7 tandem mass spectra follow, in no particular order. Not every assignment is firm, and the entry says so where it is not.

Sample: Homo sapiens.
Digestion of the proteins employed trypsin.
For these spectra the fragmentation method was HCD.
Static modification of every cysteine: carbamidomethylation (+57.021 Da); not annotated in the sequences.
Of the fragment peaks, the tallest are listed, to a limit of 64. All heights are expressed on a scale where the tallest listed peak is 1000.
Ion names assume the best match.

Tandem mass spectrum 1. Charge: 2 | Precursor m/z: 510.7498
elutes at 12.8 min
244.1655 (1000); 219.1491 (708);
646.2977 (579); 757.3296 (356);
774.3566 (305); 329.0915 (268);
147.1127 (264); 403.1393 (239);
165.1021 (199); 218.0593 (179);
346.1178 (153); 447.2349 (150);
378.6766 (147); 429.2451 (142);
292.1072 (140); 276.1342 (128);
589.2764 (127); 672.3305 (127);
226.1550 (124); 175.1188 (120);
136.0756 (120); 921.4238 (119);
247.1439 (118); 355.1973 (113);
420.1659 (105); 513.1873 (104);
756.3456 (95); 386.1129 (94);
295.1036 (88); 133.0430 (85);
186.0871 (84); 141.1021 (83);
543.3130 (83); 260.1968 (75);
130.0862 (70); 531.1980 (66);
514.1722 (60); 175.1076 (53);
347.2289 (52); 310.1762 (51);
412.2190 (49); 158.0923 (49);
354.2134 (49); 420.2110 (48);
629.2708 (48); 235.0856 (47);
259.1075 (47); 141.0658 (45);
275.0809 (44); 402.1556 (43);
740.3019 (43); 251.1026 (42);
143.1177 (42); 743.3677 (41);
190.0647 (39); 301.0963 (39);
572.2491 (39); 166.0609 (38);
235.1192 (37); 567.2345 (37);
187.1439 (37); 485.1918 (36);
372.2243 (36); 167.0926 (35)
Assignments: y1-NH3+ (130.0862); immonium C(cam) (133.0430); y1+ (147.1127); int(QG-CO) (158.0923); int(QG) (186.0871); int(GC-CO) (190.0647); int(GC) (218.0593); a2+ (219.1491); y2-H2O+ (226.1550); y2+ (244.1655); b2+ (247.1439); int(GCG) (275.0809); int(FQ) (276.1342); int(QGC) (346.1178); y3-H2O+ (354.2134); y3-NH3+ (355.1973); y3+ (372.2243); int(QGCG) (403.1393); y4-NH3+ (412.2190); y4+ (429.2451); y5-NH3+ (572.2491); y5+ (589.2764); y6-NH3+ (629.2708); y6+ (646.2977); y7-NH3+ (757.3296); y7+ (774.3566); y8+ (921.4238)
Leading candidate: VFQGCGQPK
Posterior probability: 99%
Explained intensity: 64% | Bond coverage: 8 of 8

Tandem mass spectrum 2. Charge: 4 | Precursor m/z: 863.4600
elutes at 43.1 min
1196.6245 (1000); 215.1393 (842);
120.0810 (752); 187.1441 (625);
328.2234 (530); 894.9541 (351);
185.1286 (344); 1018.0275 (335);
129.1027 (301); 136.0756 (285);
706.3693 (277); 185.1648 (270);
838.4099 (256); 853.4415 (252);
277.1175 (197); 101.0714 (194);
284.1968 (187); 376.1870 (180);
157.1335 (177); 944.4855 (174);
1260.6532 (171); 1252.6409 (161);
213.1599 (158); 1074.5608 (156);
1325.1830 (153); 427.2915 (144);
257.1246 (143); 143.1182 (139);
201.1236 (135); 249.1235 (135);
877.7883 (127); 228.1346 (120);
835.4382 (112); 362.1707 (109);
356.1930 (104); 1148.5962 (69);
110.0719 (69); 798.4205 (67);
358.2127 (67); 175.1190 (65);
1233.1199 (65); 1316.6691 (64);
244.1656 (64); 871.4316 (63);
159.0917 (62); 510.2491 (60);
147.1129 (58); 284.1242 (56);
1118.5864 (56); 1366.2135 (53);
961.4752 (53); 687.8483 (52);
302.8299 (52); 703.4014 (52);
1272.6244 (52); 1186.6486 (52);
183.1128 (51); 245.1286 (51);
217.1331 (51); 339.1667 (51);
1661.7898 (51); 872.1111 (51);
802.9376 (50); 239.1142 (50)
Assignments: immonium Q (101.0714); immonium H (110.0719); immonium F (120.0810); immonium W (159.0917); y1+ (175.1190); int(LV-CO) (185.1648); a2+ (187.1441); int(LV) (213.1599); b2+ (215.1393); int(PF-CO) (217.1331); int(VQ) (228.1346); int(PF) (245.1286); int(FE-CO) (249.1235); int(QQ) (257.1246); int(FE) (277.1175); b3+ (328.2234); int(VQQ) (356.1930); int(PFL) (358.2127); int(VFE) (376.1870); b4+ (427.2915); y4+ (510.2491); b6+ (703.4014); y6+ (706.3693); y13++ (838.4099); y7+ (853.4415); y14++ (894.9541); y15++ (944.4855); y16++ (1018.0275); y17++ (1074.5608); y9+ (1118.5864); y19++ (1196.6245); y20++ (1260.6532)
Leading candidate: TLLVFEVQQPFLFVLWDQQHKFPVFMGR at M+1
Posterior probability: 45%
Could also be: TLLVFEVQ(deam)QPFLFVLWDQQHKFPVFMGR (40%); something else (15%)
Either deamidation, or the instrument picked a heavier isotope.

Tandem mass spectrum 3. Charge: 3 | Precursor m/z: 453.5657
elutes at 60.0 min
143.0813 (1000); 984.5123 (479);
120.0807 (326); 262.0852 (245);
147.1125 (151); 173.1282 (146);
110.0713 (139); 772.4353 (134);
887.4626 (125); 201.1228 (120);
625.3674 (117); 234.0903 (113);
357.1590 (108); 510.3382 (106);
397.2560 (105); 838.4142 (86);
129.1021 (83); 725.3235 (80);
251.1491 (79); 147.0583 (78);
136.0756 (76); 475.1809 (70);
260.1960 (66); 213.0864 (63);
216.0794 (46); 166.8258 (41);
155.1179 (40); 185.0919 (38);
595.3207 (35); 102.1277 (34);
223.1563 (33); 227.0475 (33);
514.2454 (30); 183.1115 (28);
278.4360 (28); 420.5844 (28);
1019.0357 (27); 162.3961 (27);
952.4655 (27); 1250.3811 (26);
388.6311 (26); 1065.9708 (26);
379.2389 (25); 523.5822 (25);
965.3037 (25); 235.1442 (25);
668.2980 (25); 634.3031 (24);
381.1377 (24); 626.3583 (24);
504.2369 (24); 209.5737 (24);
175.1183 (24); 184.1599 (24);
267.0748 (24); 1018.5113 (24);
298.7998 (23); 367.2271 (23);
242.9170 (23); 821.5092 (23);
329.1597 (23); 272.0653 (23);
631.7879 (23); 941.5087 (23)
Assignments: immonium H (110.0713); immonium F (120.0807); a1+ (129.1021); y1+ (147.1125); y2+ (260.1960); b3-H2O+ (357.1590); y3+ (397.2560); int(PDFD) (475.1809); y4+ (510.3382); y5+ (625.3674); int(PDFDLH) (725.3235); y6+ (772.4353); y7+ (887.4626); y8+ (984.5123)
Leading candidate: (carb)-ISMPDFDLHLK
Posterior probability: 99%
Explained intensity: 40% | Bond coverage: 8 of 10

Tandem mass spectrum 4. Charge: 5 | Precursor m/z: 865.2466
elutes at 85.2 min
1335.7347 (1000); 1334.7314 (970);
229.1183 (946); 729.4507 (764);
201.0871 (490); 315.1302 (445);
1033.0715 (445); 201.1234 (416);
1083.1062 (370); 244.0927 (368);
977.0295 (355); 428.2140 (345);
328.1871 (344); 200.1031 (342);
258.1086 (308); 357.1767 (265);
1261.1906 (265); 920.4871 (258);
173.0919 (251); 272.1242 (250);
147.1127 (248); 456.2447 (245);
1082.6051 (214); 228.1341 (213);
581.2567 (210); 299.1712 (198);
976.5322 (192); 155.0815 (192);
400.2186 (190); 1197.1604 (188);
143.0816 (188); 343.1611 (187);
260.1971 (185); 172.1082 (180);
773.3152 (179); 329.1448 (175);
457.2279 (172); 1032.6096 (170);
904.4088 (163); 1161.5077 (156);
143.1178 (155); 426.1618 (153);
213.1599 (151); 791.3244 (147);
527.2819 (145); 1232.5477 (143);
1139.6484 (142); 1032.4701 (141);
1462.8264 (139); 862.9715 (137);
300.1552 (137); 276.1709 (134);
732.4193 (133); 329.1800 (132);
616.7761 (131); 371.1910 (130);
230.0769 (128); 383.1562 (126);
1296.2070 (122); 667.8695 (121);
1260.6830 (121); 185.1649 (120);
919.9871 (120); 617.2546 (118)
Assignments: int(AA) (143.0816); y1+ (147.1127); int(TA-H2O) (155.0815); int(QA-CO) (172.1082); int(TA) (173.0919); int(LV-CO) (185.1649); int(QA) (200.1031); int(EA) (201.0871); a2+ (201.1234); int(LV) (213.1599); int(VQ) (228.1341); b2+ (229.1183); int(DN) (230.0769); int(GAD) (244.0927); int(QE) (258.1086); y2+ (260.1971); int(AAE) (272.1242); int(FK) (276.1709); int(AVQ) (299.1712); int(EAV) (300.1552); int(AGAD) (315.1302); b3+ (328.1871); int(QEA) (329.1448); int(SLQ) (329.1800); int(LDN) (343.1611); int(GADL) (357.1767); int(LQE) (371.1910); int(QEAV) (428.2140); int(LLDN) (456.2447); b4+ (457.2279); b5+ (617.2546); y12++ (667.8695); y7+ (729.4507); b7-H2O+ (773.3152); b7+ (791.3244); b8+ (904.4088); y16++ (919.9871); y16++ isotope (920.4871); y17++ (976.5322); y17++ isotope (977.0295); b9+ (1032.4701); y18++ (1033.0715); y19++ (1082.6051); y19++ isotope (1083.1062); b10+ (1161.5077); b11+ (1232.5477); y23++ (1260.6830); y23++ isotope (1261.1906); y24++ (1296.2070); y12+ (1334.7314); y12+ isotope (1335.7347); y13+ (1462.8264)
Leading candidate: VEVECSSLQEAVQAAEAGADLVLLDNFKPEELHPTATVLK at M+1
Posterior probability: 90%
Explained intensity: 88% | Bond coverage: 20 of 39

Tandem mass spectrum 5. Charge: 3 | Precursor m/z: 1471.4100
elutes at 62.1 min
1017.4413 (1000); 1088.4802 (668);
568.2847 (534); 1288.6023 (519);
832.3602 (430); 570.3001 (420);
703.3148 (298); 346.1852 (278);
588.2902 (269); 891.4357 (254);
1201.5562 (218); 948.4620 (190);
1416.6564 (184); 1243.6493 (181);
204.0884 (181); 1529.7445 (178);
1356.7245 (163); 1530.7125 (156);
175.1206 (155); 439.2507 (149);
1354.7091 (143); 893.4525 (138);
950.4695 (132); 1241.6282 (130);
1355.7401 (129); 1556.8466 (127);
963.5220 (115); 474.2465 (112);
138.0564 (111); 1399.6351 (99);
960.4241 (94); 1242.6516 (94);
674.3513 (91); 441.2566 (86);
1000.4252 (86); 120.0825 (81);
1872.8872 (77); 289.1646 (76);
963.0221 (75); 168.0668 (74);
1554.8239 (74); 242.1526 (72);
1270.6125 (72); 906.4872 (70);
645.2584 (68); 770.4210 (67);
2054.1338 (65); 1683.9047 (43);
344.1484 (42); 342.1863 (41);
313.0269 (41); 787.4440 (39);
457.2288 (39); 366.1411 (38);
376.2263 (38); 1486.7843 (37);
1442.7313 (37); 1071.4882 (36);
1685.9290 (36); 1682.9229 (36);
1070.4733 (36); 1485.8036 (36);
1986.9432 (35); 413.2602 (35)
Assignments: y1+ (175.1206); int(LQ) (242.1526); y2+ (289.1646); b3+ (342.1863); int(DLD) (344.1484); y3+ (346.1852); a4+ (413.2602); b4+ (441.2566); y4+ (474.2465); b5+ (570.3001); y5+ (588.2902); y6+ (703.3148); y7+ (832.3602); b8+ (893.4525); b9+ (950.4695); y8+ (960.4241); y9-NH3+ (1000.4252); y9+ (1017.4413); y10-H2O+ (1070.4733); y10+ (1088.4802); y11+ (1201.5562); b12+ (1243.6493); y12+ (1288.6023); b13+ (1356.7245); y13-NH3+ (1399.6351); y13+ (1416.6564); y14+ (1529.7445); b15+ (1556.8466); y17+ (1872.8872)
Leading candidate: MPLVEPPEGPPVLSLQQLEAWDLDDILQSLAGQEDNQGNR
Posterior probability: 99%
Explained intensity: 65% | Bond coverage: 23 of 39

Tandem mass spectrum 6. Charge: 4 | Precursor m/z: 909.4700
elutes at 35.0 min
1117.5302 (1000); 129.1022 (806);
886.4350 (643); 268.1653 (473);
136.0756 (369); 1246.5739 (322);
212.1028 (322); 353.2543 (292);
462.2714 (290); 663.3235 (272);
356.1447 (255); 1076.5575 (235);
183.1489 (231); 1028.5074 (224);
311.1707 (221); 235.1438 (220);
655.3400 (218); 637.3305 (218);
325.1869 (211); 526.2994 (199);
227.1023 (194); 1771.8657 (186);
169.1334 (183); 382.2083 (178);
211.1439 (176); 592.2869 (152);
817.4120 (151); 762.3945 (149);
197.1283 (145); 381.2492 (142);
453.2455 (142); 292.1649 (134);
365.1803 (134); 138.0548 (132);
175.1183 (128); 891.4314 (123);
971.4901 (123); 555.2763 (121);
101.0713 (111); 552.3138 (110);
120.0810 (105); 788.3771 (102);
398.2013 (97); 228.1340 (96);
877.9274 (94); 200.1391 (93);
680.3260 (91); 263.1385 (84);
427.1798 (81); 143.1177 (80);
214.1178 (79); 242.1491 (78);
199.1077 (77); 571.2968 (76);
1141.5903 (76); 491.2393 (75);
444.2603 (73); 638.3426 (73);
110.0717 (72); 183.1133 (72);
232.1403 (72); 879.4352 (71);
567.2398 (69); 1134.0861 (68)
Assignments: immonium Q (101.0713); immonium Y (136.0756); int(PV-CO) (169.1334); y1+ (175.1183); int(PL-CO) (183.1489); int(PV) (197.1283); int(PE-CO) (199.1077); int(KA) (200.1391); int(PL) (211.1439); int(PN) (212.1028); int(VN) (214.1178); int(PE) (227.1023); int(NI) (228.1340); y2+ (232.1403); a2+ (235.1438); int(IQ) (242.1491); b2+ (263.1385); int(PLG) (268.1653); int(YK) (292.1649); int(VNP) (311.1707); int(PNI) (325.1869); int(PEE) (356.1447); int(PLGI) (381.2492); int(NPLG) (382.2083); int(PVNS) (398.2013); int(APEE) (427.1798); b4-H2O+ (444.2603); int(PNIQ) (453.2455); b4+ (462.2714); y4+ (491.2393); int(PVNSK) (526.2994); int(PNIQV) (552.3138); int(PEEPN) (567.2398); b10++ (571.2968); y5+ (592.2869); int(PVNSKE) (655.3400); y6+ (663.3235); int(PEEPNI) (680.3260); y7+ (762.3945); y14++ (788.3771); b7+ (817.4120); y16-NH3++ (877.9274); y16++ (886.4350); y8+ (891.4314); y18++ (971.4901); b9+ (1028.5074); y20++ (1076.5575); y10+ (1117.5302); b10+ (1141.5903); y11+ (1246.5739); y16+ (1771.8657)
Leading candidate: VYKAPEEPNIQVNPLGIPVNSKEPEEVATCVGR at M+1
Posterior probability: 60%
Could also be: VYKAPEEPNIQVN(deam)PLGIPVNSKEPEEVATCVGR (25%); something else (15%)
Either deamidation, or the instrument picked a heavier isotope.

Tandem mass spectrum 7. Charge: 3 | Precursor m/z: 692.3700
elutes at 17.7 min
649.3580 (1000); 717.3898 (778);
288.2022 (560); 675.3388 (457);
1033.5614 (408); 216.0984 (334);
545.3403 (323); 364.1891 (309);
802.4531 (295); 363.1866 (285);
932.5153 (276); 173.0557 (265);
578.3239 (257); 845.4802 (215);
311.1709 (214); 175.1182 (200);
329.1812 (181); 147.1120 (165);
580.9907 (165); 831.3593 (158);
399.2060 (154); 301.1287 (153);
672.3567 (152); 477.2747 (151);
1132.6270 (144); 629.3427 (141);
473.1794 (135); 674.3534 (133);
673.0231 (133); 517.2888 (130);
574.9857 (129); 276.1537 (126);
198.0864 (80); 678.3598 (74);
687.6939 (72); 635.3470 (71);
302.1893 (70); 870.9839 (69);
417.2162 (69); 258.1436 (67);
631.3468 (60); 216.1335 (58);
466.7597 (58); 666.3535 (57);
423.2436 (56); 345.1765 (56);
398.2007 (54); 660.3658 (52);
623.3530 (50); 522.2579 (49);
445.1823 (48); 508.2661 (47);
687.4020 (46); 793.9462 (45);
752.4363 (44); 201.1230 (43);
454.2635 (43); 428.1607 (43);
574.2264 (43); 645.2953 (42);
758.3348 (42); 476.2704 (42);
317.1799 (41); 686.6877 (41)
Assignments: y1+ (175.1182); y2+ (288.2022); int(TSK) (317.1799); y7++ (423.2436); y8++ (466.7597); y9++ (517.2888); y4+ (545.3403); y15+++ (580.9907); y11++ (623.3530); y16+++ (635.3470); y5+ (660.3658); p-NH3+++ (686.6877); y12++ (687.4020); y6+ (717.3898); y14-NH3++ (793.9462); y14++ (802.4531); y7+ (845.4802); y15++ (870.9839); y8+ (932.5153); y9+ (1033.5614); y10+ (1132.6270)
Leading candidate: (ac)-EYHTEKLVTSKGDKELR
Posterior probability: 90%
Explained intensity: 39% | Bond coverage: 14 of 16